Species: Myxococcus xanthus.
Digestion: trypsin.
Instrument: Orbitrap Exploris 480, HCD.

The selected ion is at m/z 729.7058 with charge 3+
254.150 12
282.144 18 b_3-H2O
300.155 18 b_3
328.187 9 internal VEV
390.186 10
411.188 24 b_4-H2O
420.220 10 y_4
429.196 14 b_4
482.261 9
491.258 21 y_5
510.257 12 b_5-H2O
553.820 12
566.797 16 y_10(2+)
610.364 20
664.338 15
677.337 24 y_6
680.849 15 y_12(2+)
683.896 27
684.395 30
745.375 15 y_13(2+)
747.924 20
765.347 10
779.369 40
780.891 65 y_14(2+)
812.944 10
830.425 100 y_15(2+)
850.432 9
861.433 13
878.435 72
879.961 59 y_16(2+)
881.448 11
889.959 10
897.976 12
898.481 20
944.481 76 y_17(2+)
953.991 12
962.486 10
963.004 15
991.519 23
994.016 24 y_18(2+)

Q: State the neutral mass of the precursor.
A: 2186.096 Da. Working: subtract the proton mass 1.00728 from the m/z, then multiply by 3.

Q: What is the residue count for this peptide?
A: 20 residues in total.

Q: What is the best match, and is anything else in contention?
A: EAVEVVAELDRDALWAASSR (0.99)